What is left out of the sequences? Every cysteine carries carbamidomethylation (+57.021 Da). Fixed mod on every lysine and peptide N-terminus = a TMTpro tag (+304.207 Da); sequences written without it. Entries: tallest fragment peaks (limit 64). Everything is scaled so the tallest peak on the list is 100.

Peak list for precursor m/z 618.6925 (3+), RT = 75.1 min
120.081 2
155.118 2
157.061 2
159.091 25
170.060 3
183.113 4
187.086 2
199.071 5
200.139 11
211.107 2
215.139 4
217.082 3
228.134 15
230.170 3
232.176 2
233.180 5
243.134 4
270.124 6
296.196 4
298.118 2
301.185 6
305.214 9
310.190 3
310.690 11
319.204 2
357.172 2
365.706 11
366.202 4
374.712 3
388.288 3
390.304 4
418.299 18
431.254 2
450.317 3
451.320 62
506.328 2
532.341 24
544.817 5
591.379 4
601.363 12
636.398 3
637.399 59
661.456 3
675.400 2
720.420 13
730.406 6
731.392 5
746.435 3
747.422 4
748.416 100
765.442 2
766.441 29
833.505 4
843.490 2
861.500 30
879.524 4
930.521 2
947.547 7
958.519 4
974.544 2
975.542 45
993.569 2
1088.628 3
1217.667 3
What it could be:
#1 LNSELNIEWK (99%)
Mods: only the fixed ones
Elemental formula: C72[13C]14H138N16[15N]4O24
Monoisotopic mass: 1853.0544 Da
Matched intensity: 84%
Bonds covered: 8 of 9
Protein: Hepatocyte growth factor receptor (MET, P08581)
Taxon: Homo sapiens
Neutral mass: 1853.056 Da
Residues the ladder does not order: S3-E4
Explained peaks:
- 159.091: imm(W)
- 199.071: internal SE-H2O
- 200.139: internal LN-CO
- 215.139: internal EL-CO
- 217.082: internal SE
- 228.134: internal LN
- 243.134: internal EL
- 305.214: cleaved tag
- 310.690: y2-NH3++
- 319.204: y2++
- 390.304: a1
- 418.299: b1
- 451.320: y1
- 532.341: b2
- 591.379: a3
- 601.363: b3-H2O
- 637.399: y2
- 720.420: a4
- 730.406: b4-H2O
- 731.392: b4-NH3
- 748.416: b4
- 766.441: y3
- 833.505: a5
- 843.490: b5-H2O
- 861.500: b5
- 879.524: y4
- 947.547: a6
- 958.519: b6-NH3
- 975.542: b6
- 993.569: y5
- 1088.628: b7
- 1217.667: b8

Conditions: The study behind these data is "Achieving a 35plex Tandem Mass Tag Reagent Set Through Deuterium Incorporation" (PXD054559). Organism: Homo sapiens. Experimental condition: material: cells. Proteolysis was carried out with trypsin. How were the ions fragmented? By HCD.